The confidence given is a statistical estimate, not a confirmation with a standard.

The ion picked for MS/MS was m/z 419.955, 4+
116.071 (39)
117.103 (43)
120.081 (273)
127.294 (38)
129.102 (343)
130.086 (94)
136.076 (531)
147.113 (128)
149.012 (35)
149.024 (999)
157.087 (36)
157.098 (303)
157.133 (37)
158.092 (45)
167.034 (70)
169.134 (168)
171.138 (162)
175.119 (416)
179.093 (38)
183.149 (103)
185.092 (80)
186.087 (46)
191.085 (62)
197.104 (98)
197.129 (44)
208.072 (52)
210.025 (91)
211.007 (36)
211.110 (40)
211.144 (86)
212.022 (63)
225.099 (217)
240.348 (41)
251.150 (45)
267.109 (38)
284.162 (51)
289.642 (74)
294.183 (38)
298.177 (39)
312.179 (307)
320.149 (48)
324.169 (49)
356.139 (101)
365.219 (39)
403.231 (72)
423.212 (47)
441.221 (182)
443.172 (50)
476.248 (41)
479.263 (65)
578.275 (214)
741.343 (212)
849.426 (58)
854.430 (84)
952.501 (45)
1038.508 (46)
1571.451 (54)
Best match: SPVSHMSPLYHEHR
Estimated probability: 0.99
Close rivals: n/a
Chemical formula: C73H109N23O21S; Calculated mass: 1675.7889 Da; Protein match: Uncharacterized protein (LtaPh_2716000, A0A640KLB1); Species: Leishmania tarentolae; Precursor neutral mass: 1675.791 Da; Order taken from the database: S1-P2, S4-M6
Fragment assignments: 175.119: y1 | 312.179: y2 | 441.221: y3 | 578.275: y4 | 289.642: y4^2 | 741.343: y5 | 854.430: y6 | 476.248: y7^2 | 1038.508: y8 | 185.092: b2 | 284.162: b3 | 320.149: b6^2 | 158.092: y1-NH3 | 423.212: y3-H2O | 157.098: a2 | 298.177: int. SPL | 324.169: int. VSH | 356.139: int. SHM | 443.172: int. SHMS | 136.076: immonium Y

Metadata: Species in the dataset: Leishmania tarentolae and Trypanosoma cruzi cruzi. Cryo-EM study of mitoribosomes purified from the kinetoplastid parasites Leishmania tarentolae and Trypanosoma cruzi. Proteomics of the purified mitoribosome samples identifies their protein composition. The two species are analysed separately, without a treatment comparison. Proteolysis was carried out with trypsin. Spectra from Q Exactive, fragmentation method HCD.